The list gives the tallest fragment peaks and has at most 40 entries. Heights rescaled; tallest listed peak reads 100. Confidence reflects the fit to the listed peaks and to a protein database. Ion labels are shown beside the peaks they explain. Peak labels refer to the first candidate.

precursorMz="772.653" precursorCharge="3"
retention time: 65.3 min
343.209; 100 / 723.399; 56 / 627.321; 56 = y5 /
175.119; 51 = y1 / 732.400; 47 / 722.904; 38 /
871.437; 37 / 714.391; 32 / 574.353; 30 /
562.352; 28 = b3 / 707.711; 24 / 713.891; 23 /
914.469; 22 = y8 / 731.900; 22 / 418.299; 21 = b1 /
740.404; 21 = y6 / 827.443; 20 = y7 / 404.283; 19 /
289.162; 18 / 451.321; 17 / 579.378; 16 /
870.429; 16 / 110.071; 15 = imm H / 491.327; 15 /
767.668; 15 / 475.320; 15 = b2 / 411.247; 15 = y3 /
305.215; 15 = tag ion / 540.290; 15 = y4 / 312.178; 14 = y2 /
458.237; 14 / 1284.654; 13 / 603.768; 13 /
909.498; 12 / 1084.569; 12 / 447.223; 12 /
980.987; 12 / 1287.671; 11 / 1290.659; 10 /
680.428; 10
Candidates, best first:
1. (+304.21)-IGSM(+15.99)S(+79.97)DES(+79.97)DSSLSEVHR | highly likely, 95%
Elemental formula: C80[13C]7H145N23[15N]2O42P2S | Matched intensity: 32% | Backbone bonds with an ion: 11 of 16 | Protein: Isoform 2 of Kinesin-like protein KIF21A (Kif21a, Q9QXL2-2) | Protein positions: 1203-1219

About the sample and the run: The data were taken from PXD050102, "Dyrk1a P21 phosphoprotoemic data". Species: Mus musculus. Sample conditions: material: whole brain; time: postnatal day 21; extract: phosphopeptide immunoaffinity enrichment. The enzyme used for digestion was trypsin. Peptides were fragmented with HCD and the spectra were recorded on Orbitrap Fusion.